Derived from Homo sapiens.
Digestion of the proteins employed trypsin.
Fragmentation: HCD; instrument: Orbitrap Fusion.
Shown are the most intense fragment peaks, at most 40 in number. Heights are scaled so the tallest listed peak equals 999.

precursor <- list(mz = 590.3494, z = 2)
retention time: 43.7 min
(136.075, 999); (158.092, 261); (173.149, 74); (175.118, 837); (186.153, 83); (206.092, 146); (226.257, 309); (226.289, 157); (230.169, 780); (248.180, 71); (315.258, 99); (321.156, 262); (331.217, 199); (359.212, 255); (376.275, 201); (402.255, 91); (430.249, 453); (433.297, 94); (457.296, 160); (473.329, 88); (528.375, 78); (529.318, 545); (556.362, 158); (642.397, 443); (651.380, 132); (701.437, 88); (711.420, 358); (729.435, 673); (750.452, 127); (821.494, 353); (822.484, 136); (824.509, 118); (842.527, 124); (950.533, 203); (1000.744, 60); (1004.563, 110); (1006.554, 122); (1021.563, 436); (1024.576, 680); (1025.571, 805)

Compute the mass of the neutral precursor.
It is 1178.684 Da, since (m/z − 1.00728) × 2 gives that value.

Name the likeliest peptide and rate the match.
[+229.1629]-EAVLSLYR, probability 99%

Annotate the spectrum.
136.075: Y immonium | 158.092: y1-NH3 | 175.118: y1 | 230.169: whole tag | 321.156: y2-NH3 | 331.217: a1 | 359.212: b1 | 402.255: a2 | 430.249: b2 | 529.318: b3 | 642.397: b4 | 651.380: y5 | 701.437: a5 | 711.420: b5-H2O | 729.435: b5 | 750.452: y6 | 821.494: y7 | 824.509: b6-H2O | 842.527: b6

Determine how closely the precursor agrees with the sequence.
Against the calculated m/z of 590.3504, the error is -1.7 ppm.

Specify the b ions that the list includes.
b1, b2, b3, b4, b5 and b6.

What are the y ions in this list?
y1, y5, y6 and y7.

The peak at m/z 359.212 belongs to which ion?
m/z 359.212 is b1: the first residue (E), charge 1+.